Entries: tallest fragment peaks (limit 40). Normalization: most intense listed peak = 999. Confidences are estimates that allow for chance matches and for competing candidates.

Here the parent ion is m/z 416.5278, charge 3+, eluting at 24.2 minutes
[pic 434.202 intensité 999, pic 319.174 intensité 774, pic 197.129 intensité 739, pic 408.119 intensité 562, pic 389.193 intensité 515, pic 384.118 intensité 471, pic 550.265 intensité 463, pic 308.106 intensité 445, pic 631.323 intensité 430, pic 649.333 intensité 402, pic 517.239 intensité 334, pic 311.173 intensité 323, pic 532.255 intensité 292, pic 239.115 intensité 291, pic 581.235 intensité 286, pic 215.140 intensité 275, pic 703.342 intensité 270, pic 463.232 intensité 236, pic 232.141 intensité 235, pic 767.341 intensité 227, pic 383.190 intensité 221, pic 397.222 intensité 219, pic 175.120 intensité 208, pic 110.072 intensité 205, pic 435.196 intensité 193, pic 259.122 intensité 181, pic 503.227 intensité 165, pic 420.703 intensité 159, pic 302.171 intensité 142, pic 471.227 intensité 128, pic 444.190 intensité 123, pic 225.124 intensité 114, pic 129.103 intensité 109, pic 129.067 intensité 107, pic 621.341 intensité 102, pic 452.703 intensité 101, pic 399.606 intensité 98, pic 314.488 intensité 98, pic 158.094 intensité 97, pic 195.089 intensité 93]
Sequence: EITHSVM(+15.99)DSGR
Conf.: near certain
Other contenders: none
PTMs: oxidation on M7 | Molecular formula: C49H82N16O20S | Error: +0.3 ppm | Explained intensity: 53% | Bonds covered: 8 of 10 | Species: Homo sapiens | Neutral mass: 1246.562 Da | Stretches of unproven order: E1-I2, S5-V6
Peaks accounted for:
mz,ion
110.072,imm. H
158.094,y1-NH3
175.120,y1
215.140,a2
225.124,b2-H2O
232.141,y2
239.115,int(TH)
319.174,y3
420.703,y8-CH4SO 2+
434.202,y4
444.190,y8-NH3 2+
452.703,y8 2+
463.232,b4-H2O
471.227,y9-CH4SO 2+
503.227,y9 2+
517.239,y5-CH4SO
550.265,b5-H2O
581.235,y5
649.333,b6-H2O
703.342,y7-CH4SO
767.341,y7

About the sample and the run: Organism(s): Homo sapiens. Digestion was done with trypsin. The data were collected using HCD fragmentation.